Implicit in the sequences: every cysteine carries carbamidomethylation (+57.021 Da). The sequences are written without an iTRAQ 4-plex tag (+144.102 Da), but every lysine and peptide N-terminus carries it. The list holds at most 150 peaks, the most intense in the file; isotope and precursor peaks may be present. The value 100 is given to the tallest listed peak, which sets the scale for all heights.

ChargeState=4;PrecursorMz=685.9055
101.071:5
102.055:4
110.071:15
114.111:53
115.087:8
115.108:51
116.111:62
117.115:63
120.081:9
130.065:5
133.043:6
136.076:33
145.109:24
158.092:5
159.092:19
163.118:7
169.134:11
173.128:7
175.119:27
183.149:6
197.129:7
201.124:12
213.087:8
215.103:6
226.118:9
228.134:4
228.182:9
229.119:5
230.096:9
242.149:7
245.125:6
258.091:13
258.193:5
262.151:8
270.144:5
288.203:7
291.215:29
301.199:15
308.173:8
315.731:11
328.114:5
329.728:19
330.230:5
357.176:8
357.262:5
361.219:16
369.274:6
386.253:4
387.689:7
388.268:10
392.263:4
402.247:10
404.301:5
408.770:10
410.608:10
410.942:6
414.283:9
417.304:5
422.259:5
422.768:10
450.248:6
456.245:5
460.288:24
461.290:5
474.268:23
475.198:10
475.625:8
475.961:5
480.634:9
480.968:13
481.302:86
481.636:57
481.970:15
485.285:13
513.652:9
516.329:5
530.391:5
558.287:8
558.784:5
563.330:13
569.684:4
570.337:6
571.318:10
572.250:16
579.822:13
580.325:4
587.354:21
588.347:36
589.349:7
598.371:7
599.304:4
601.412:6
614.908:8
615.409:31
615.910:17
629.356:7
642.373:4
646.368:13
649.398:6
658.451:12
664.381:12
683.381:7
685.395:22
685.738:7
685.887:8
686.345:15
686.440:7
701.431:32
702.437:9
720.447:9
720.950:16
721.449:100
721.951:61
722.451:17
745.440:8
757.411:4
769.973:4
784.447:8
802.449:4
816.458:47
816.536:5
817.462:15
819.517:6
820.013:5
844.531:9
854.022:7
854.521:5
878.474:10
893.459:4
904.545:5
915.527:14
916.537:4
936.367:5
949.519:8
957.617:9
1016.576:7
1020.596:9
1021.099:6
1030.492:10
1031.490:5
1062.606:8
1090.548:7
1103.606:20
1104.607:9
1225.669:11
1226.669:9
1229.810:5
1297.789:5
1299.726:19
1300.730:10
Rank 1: KLQWIKPDPVSTVDIQVVSR
Posterior probability: 99%
Mods: only the fixed ones | Matched intensity: 64% | Bond coverage: 18 of 19 | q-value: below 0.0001 | Order not fixed by the main ion series: P7-D8
Peak annotations: b8²⁺ 721.45 | b8³⁺ 481.30 | reporter ion 117.12 | reporter ion 116.11 | b8²⁺ iso1 721.95 | b8³⁺ iso1 481.64 | reporter ion 114.11 | reporter ion 115.11 | y7 816.46 | y5 588.35 | y6 701.43 | b6²⁺ 615.41 | y1 175.12 | cleaved tag 145.11 | y4 460.29 | y10 1103.61 | b3²⁺ 329.73 | y12 1299.73 | imm. W 159.09 | b6²⁺ iso1 615.91 | b8²⁺ iso2 722.45 | y3 361.22 | y7 iso1 817.46 | b8³⁺ iso2 481.97 | y8 915.53 | internal KPD 485.29 | b3 658.45 | internal TV 201.12 | internal PV-CO 169.13 | y5-NH3 571.32 | y12 iso1 1300.73 | b6³⁺ 410.61 | b4²⁺ 422.77 | y10 iso1 1104.61 | b5 957.62 | b14²⁺ 1020.60 | b4 844.53 | y6 iso1 702.44 | b9³⁺ 513.65 | internal DIQ 357.18 | internal PD 213.09 | y2 262.15 | y5 iso1 589.35 | internal LQ 242.15 | internal PV 197.13 | internal TV-CO 173.13 | internal IKPD 598.37 | y9 1016.58 | b11-H2O²⁺ 854.02 | y2-NH3 245.13 | b10²⁺ 819.52 | b14²⁺ iso1 1021.10 | b6³⁺ iso1 410.94 | y5-H2O 570.34 | internal VD 215.10 | b12-H2O²⁺ 904.55 | y4 iso1 461.29 | imm. Q 101.07 | b6 1229.81 | a4 816.54 | b2 530.39 | b3²⁺ iso1 330.23 | b10²⁺ iso1 820.01 | b1 417.30 | y1-NH3 158.09 | internal DI 229.12 | internal VDIQ 456.25 | b11-H2O²⁺ iso1 854.52 | b9²⁺ 769.97 | y8 iso1 916.54 | internal PVSTVD 599.30 | internal QV 228.13

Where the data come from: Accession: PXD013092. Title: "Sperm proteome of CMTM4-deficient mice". Taxonomy: Mus musculus. The sample: material: sperm; itraq mix: Cmtm4 knockout and wild type. The peptides result from digestion with trypsin. These spectra were measured on Q Exactive.